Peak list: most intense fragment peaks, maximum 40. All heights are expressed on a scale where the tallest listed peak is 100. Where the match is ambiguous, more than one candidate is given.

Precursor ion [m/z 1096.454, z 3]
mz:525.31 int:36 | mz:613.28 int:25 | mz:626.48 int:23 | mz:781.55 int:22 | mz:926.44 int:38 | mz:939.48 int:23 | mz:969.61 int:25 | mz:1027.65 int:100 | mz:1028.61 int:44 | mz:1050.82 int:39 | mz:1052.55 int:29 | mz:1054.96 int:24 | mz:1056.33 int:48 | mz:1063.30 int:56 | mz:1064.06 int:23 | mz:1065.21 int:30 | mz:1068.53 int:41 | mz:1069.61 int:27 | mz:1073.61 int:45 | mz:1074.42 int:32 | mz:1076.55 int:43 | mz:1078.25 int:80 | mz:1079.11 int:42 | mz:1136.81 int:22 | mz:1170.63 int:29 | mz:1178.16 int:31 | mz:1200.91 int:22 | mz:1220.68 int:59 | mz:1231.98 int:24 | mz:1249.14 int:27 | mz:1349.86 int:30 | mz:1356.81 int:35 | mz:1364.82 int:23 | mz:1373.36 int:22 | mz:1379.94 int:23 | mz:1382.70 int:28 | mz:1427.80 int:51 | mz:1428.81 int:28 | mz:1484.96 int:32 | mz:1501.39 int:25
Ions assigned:
y4: 525.31
y5 +T: 626.48
y11: 1220.68
y12 +E: 1349.86
b6: 613.28
b8 +PA: 781.55
b10 +ST: 969.61
b13 +SGG: 1170.63
b15 +GE: 1356.81
b16 +A: 1427.80
b17 +G: 1484.96
b28++: 1231.98
b31-H2O++: 1373.36
b16 isotope: 1428.81
First choice: EAAPEDPASTSGGGEAGPSAGAAEEPPAEATPM[+15.9949]DM[+15.9949] [fairly high]
Mods: oxidation on M33 and oxidation on M35
Intensity explained: 31%
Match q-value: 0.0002
Order not fixed by the main ion series: E1-D6, P7-A8, S9-T10, S11-G13, G14-E15, P18-A23, E25-A28, E29-A30, P32-M35

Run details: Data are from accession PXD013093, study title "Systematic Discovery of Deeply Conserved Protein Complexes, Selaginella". Origin (species): Selaginella moellendorffii. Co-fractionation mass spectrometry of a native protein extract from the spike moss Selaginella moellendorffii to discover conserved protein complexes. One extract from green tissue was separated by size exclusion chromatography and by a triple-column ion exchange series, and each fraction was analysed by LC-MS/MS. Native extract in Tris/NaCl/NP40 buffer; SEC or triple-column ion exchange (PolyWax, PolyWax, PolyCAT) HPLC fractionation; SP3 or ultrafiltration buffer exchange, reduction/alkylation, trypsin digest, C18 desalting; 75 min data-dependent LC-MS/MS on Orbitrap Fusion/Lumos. Sample conditions: run type: fraction series; material: green tissue; extract: native protein extract, size exclusion chromatography; fraction: SEC fraction 05. The digest was prepared with trypsin. MS used: Orbitrap Fusion Lumos. Low-resolution MS/MS; allow 0.5 m/z on fragment masses.